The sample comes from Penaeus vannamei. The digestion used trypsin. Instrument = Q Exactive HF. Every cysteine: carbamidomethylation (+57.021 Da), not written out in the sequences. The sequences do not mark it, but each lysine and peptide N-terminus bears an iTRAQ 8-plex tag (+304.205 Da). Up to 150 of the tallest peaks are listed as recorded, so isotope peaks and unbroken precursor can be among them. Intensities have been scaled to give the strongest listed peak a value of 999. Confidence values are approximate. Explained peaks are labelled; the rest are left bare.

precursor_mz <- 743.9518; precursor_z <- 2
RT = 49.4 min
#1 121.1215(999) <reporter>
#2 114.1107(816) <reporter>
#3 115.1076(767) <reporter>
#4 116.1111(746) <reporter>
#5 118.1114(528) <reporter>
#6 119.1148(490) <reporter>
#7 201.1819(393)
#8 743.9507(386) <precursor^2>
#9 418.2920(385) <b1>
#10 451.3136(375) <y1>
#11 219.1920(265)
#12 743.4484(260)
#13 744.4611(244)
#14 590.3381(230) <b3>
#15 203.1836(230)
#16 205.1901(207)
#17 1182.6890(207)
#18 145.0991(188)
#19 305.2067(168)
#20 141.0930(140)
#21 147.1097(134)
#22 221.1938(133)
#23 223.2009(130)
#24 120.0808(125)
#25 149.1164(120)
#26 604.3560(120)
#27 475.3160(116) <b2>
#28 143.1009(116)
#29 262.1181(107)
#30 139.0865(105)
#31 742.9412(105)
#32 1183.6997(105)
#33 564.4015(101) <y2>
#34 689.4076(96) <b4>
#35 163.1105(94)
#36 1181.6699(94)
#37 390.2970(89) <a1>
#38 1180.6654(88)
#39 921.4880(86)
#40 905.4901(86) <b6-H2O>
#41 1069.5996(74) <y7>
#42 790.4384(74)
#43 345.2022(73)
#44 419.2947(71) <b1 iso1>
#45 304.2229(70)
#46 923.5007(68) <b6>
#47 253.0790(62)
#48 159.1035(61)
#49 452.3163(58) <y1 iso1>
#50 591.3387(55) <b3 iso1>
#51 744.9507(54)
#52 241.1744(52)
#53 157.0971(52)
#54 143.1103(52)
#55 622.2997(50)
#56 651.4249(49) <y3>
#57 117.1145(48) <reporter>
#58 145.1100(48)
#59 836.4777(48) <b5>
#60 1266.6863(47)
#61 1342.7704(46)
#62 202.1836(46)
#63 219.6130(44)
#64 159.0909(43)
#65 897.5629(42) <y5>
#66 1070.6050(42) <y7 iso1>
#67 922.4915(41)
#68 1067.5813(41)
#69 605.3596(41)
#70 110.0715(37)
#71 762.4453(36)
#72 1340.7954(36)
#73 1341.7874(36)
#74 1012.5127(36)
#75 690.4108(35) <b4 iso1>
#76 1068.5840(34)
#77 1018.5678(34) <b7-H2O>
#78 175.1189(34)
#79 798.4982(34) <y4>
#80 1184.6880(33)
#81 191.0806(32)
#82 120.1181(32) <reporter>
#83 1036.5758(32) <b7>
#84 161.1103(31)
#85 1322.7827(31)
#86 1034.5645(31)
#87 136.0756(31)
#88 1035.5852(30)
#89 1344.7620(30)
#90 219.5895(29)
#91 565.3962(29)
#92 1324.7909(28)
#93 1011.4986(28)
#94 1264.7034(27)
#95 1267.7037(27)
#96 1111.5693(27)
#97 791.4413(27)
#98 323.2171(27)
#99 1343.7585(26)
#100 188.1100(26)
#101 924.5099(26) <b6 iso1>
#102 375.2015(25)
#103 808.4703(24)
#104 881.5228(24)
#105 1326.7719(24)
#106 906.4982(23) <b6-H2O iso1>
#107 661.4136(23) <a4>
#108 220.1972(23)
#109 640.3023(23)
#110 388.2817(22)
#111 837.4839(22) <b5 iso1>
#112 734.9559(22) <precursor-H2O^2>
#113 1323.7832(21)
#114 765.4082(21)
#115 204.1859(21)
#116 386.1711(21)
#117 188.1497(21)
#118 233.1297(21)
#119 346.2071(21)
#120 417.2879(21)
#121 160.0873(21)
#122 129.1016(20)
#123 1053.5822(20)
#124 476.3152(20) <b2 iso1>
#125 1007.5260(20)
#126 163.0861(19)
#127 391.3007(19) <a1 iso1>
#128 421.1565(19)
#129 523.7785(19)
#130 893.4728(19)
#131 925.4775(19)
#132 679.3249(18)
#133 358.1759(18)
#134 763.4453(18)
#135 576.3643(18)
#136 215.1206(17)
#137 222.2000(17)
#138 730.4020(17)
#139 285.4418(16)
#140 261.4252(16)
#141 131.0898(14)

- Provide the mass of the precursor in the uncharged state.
  Take the m/z, subtract 1.00728, multiply what remains by 2, and you get 1485.889 Da.

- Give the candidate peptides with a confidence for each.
  1. LGDVFSIK (almost certain)